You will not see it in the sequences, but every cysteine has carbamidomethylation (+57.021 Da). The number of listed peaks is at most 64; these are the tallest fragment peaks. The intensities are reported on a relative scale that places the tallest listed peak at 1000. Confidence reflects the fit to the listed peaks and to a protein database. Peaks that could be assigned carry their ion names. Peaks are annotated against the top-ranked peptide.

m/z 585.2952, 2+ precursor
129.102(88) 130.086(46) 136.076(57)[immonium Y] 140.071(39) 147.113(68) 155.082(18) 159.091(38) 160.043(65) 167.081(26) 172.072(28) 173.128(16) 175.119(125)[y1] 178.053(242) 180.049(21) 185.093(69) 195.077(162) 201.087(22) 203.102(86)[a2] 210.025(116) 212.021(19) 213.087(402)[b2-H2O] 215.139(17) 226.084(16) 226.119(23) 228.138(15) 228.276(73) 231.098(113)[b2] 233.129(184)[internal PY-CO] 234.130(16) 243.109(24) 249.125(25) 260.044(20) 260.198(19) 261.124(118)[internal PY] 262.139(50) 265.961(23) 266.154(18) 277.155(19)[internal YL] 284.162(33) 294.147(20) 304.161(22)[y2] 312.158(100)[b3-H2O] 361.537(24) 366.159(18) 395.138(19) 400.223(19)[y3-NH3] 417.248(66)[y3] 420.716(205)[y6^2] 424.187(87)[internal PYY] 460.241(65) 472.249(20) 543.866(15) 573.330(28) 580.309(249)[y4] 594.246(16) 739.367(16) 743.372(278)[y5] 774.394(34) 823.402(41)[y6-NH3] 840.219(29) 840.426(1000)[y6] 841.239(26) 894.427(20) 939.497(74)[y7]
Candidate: ETVPYYLER (firm)
Modified residues: none
Chemical formula: C54H80N12O17
Theoretical neutral mass: 1168.5764 Da
Mass error: -0.5 ppm
Explained intensity: 64%
Bonds covered: 7 of 8
Order not shown by the fragments: E1-T2

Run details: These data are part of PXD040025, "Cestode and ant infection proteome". This one is from Temnothorax nylanderi. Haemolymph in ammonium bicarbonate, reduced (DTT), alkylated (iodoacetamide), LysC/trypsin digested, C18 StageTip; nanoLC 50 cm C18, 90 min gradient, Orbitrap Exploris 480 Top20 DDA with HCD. Protein cleavage by trypsin. Note that fragmentation was by HCD.